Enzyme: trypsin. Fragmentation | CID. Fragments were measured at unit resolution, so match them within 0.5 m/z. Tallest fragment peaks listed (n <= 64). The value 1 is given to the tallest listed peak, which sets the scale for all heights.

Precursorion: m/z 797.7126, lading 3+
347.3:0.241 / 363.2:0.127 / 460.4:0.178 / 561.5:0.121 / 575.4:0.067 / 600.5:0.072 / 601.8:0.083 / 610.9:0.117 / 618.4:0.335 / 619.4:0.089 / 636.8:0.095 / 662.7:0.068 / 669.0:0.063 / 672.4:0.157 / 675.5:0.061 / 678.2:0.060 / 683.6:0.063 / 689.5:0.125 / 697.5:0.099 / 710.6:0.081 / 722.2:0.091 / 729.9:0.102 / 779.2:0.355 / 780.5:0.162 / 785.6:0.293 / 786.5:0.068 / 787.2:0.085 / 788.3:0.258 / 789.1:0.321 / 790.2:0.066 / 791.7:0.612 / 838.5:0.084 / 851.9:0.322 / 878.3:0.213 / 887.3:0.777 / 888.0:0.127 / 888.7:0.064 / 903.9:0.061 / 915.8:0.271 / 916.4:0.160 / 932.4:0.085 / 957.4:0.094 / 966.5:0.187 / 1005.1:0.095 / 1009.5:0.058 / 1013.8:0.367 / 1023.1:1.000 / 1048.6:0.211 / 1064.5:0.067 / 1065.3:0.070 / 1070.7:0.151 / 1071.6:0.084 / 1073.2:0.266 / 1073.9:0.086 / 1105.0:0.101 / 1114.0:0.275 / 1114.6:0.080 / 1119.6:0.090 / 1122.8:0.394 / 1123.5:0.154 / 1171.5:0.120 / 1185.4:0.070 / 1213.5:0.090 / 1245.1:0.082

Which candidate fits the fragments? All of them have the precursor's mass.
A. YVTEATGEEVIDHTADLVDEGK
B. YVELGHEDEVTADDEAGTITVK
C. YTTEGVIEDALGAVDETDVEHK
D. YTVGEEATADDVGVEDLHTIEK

Candidate B.

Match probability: 0.99
Assigned peaks:
y3: 347.3
y4: 460.4
y5: 561.5
y6-H2O: 600.5
y12²⁺ or y17³⁺: 610.9
y6: 618.4
y6 isotope: 619.4
b11²⁺: 636.8
b12²⁺ or y7-NH3: 672.4
y7: 689.5
y20³⁺: 710.6
b13²⁺: 729.9
parent-H2O³⁺: 791.7
b15²⁺: 851.9
b16²⁺: 887.3
y17²⁺ or b17²⁺: 915.8
b18-H2O²⁺: 957.4
b18²⁺: 966.5
b19²⁺: 1023.1
y10: 1048.6
y20²⁺: 1065.3
b20²⁺: 1073.9
y11: 1119.6
b21²⁺: 1122.8
b10: 1171.5